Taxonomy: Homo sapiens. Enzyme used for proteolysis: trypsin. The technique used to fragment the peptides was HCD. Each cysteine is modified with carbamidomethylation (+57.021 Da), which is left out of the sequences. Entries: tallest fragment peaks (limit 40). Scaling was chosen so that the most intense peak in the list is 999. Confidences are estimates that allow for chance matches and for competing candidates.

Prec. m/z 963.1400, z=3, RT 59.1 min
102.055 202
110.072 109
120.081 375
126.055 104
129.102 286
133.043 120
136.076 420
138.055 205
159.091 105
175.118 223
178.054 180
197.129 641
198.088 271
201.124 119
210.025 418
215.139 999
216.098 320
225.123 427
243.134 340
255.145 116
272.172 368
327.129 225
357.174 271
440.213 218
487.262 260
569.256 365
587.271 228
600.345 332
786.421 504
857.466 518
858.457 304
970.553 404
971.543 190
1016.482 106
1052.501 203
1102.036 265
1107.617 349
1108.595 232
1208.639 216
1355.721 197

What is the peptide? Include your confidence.
#1 [+42.0106]-SINTEVVACSVDSQFTHLAWINTPR (0.99)

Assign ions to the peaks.
mz,ion
215.139,a2
857.466,y7
786.421,y6
225.123,b2-H2O
970.553,y8
120.081,Imm-F
272.172,y2
569.256,b5-H2O
1107.617,y9
243.134,b2
600.345,y5
216.098,int. NT
357.174,b3
198.088,int. NT-H2O
487.262,y4
587.271,b5
175.118,y1
440.213,b4-H2O
1208.639,y10
102.055,a1
1355.721,y11
133.043,Imm-C(cam)
255.145,y2-NH3
110.072,Imm-H
1016.482,b9
159.091,Imm-W

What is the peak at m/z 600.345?
The peak at m/z 600.345 belongs to y5, i.e. the last 5 residues (INTPR), charge 1+.

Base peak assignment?
At m/z 215.139: a2, corresponding to the first 2 residues (SI), charge 1+, minus CO.

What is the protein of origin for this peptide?
Peroxiredoxin-4 (PRDX4, Q13162), residues 140 to 164.

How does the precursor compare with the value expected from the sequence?
Error +0.4 ppm vs. calculated m/z 963.1396.